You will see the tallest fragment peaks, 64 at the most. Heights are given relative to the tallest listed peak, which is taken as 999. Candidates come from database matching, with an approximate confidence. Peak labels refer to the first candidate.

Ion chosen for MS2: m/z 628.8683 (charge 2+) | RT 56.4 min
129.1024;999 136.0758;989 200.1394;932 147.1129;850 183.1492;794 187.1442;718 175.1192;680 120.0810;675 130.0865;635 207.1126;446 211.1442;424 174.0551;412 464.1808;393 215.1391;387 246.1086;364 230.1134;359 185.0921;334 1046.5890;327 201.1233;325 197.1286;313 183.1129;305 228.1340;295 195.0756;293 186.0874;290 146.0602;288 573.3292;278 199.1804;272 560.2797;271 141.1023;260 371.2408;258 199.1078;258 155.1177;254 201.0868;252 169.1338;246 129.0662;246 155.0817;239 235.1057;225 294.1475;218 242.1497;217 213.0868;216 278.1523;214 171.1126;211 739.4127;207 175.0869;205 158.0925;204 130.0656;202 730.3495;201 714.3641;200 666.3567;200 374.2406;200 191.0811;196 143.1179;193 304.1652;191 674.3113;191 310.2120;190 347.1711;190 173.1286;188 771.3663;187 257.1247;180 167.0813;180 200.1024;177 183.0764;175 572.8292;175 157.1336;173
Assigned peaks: y1+ (147.1129); y9+ (1046.5890); b2+ (211.1442); y1-H2O+ (129.1024); y1-NH3+ (130.0865); a2+ (183.1492); Imm-F (120.0810)
Ranking: {"LPPTEFAQLIK": "60%"}
Observed mass: 1255.722 Da

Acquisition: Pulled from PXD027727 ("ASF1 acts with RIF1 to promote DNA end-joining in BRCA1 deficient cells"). The sample derives from Homo sapiens. The sample: strain: HEK293T; material: cells; genotype: overexpression of SFB-tagged ASF1B; treatment: bait: SFB-ASF1B; extract: tandem affinity purification. The digestion used trypsin. How were the spectra acquired? On Q Exactive HF, using HCD.